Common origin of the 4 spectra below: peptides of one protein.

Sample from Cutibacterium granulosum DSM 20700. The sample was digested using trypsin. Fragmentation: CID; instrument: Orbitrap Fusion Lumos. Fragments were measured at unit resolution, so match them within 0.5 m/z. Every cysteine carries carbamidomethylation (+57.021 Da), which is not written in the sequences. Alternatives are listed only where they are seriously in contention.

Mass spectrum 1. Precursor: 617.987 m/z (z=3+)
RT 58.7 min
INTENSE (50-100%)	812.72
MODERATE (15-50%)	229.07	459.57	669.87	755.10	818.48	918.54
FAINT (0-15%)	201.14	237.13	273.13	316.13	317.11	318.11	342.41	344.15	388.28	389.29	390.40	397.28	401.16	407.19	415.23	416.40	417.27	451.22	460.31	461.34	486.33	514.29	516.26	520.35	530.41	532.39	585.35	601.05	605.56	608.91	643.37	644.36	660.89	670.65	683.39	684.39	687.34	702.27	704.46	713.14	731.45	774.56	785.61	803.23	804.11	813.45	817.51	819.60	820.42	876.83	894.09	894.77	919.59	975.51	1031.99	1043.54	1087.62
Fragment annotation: 812.72 is y15^2 | 229.07 is b2 | 755.10 is y14^2 | 669.87 is y12^2 | 813.45 is b8 | 605.56 is y11^2 | 201.14 is a2 | 704.46 is y6 | 344.15 is b3 | 316.13 is a3 | 514.29 is b5 | 486.33 is a5 | 520.35 is y9^2 | 407.19 is b8^2 | 687.34 is y6-17 | 643.37 is b6 | 401.16 is b4
Proposed sequence: VEDGIEGLVHVSELAER
Assignment confidence: 99%

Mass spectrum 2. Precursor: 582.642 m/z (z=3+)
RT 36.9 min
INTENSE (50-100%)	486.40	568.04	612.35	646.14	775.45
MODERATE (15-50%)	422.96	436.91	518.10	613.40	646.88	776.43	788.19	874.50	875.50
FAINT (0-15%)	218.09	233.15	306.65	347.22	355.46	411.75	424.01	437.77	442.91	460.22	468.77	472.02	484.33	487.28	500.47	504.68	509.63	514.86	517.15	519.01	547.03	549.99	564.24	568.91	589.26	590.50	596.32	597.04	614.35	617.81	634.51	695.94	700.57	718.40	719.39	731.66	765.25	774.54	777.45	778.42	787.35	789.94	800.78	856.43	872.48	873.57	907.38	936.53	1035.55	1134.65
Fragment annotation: 486.40 is b8^2 | 775.45 is y7 | 568.04 is y10^2 | 612.35 is b5 | 874.50 is y8 | 776.43 is y7 M+1 | 436.91 is b7^2 | 613.40 is b5 M+1 | 875.50 is y8 M+1 | 765.25 is b13^2 | 872.48 is b7 | 700.57 is b12^2 | 514.86 is b9^2 | 718.40 is y6 | 1134.65 is y10 | 460.22 is y4 | 589.26 is y5 | 484.33 is b4 | 719.39 is y6 M+1 | 347.22 is y3 | 218.09 is y2
Proposed sequence: VRDLQPYVGEEIEAK
Assignment confidence: 99%

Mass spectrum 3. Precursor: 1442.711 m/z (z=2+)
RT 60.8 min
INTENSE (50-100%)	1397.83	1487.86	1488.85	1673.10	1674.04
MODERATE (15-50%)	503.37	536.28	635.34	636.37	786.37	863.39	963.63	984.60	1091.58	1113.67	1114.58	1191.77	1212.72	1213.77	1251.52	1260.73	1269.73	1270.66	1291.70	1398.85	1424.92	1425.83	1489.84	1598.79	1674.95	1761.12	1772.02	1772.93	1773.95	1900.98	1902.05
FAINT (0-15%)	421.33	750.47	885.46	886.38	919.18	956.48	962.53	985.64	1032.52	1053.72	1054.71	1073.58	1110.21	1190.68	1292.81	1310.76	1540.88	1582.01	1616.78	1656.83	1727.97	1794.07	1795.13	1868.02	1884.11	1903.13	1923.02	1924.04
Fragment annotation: 1487.86 is y13 | 1488.85 is y13 M+1 | 1397.83 is b13 | 1673.10 is y15 | 1674.04 is y15 M+1 | 635.34 is y5 | 1113.67 is b10 | 1398.85 is b13 M+1 | 1212.72 is b11 | 1091.58 is y9 | 863.39 is y7 | 1291.70 is y11 | 1213.77 is b11 M+1 | 1772.02 is y16 | 636.37 is y5 M+1 | 503.37 is b4 | 1900.98 is y17 | 1902.05 is y17 M+1 | 984.60 is b9 | 786.37 is b7 | 1114.58 is b10 M+1 | 1191.77 is y22^2 | 1269.73 is b12 | 536.28 is y4 | 1190.68 is y10 | 885.46 is b8 | 1292.81 is y11 M+1 | 1073.58 is y9-18 | 1795.13 is b17 M+1 | 750.47 is y6 | 1923.02 is b18 | 421.33 is y3 | 962.53 is y8 | 985.64 is b9 M+1 | 1794.07 is b17 | 1924.04 is b18 M+1 | 886.38 is b8 M+1 | 1884.11 is y17-17
Proposed sequence: HIDHPGEVVEVGQPVTVEVLDVDMDR
Assignment confidence: 99%

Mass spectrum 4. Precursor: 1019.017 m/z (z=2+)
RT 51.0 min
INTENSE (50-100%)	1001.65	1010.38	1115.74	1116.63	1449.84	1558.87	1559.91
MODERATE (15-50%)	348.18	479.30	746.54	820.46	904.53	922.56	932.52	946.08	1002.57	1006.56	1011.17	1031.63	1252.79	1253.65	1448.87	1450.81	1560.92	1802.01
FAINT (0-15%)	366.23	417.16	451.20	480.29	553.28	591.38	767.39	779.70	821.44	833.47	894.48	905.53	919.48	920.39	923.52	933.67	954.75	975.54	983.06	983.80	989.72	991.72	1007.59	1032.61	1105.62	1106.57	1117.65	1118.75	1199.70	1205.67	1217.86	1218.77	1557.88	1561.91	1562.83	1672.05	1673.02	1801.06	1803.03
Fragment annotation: 1559.91 is y14 M+1 | 1558.87 is y14 | 1010.38 is p-18^2 | 479.30 is b4 | 1006.56 is y9 | 348.18 is b3-18 | 1031.63 is b9 | 820.46 is y7 | 946.08 is b17^2 | 1802.01 is y16 M+1 | 904.53 is a8 | 932.52 is b8 | 1032.61 is b9 M+1 | 1801.06 is y16 | 553.28 is y10^2 | 366.23 is b3 | 480.29 is b4 M+1 | 1217.86 is b11 | 1199.70 is b11-18 | 821.44 is y7 M+1 | 1105.62 is y10 | 591.38 is y5 | 833.47 is b7 | 1218.77 is b11 M+1 | 1007.59 is y9 M+1 | 1673.02 is y15 M+1 | 451.20 is a4 | 919.48 is y8 | 1672.05 is y15 | 933.67 is b8 M+1
Proposed sequence: HVEIPEQVVSVNDDVMVK
Assignment confidence: 90%

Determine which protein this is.
Small ribosomal subunit protein bS1 (rpsA, U1GH13).

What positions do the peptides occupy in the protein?
VRDLQPYVGEEIEAK (176-190), HIDHPGEVVEVGQPVTVEVLDVDMDR (262-287), VEDGIEGLVHVSELAER (331-347), HVEIPEQVVSVNDDVMVK (348-365).

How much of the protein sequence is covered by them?
15%, that is 76 of 500 residues.